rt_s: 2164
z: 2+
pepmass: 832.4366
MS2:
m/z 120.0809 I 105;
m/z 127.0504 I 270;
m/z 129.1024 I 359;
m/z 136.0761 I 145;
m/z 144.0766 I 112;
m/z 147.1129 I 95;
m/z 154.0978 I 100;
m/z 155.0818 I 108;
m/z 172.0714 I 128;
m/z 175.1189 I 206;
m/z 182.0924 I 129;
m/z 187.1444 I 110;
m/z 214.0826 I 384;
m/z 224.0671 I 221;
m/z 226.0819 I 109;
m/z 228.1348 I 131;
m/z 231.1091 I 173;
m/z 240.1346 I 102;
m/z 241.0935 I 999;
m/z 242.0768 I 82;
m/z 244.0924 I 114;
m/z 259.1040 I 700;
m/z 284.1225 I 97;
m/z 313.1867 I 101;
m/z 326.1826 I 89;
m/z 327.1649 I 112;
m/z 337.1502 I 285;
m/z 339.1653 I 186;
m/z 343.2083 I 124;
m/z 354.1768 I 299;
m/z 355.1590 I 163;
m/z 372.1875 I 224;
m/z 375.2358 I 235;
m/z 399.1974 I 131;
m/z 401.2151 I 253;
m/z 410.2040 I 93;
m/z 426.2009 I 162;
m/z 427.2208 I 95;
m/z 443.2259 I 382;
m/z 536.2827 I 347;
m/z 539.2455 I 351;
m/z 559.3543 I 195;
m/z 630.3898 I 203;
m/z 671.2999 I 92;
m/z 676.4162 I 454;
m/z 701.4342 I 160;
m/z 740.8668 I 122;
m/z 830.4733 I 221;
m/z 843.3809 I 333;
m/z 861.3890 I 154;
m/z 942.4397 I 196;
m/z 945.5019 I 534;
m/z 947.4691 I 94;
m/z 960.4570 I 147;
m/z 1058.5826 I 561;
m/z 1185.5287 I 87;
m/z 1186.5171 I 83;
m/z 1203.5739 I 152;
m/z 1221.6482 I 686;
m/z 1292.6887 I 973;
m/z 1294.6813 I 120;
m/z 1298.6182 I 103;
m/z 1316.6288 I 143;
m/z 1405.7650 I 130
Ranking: {"[+57.0215]-NSIAYLDEAAGNLKK": "80%"}
Measured neutral mass: 1662.859 Da
Peak identities:
- 129.1024: y1-H2O
- 136.0761: Imm-Y
- 144.0766: a1
- 147.1129: y1
- 172.0714: b1
- 228.1348: internal NL
- 231.1091: a2
- 241.0935: b2-H2O
- 242.0768: b2-NH3
- 259.1040: b2
- 354.1768: b3-H2O
- 355.1590: b3-NH3
- 372.1875: b3
- 426.2009: b4-NH3
- 443.2259: b4
- 559.3543: y5
- 630.3898: y6
- 701.4342: y7
- 830.4733: y8
- 945.5019: y9
- 1058.5826: y10
- 1221.6482: y11
- 1292.6887: y12
- 1405.7650: y13

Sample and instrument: The biological material was derived from Mus musculus. Experimental condition: strain: C57BL/6; material: knee joint cartilage; health: osteoarthritis (anterior cruciate ligament transection). For digestion, trypsin was used. Instrument for these spectra: Q Exactive HF.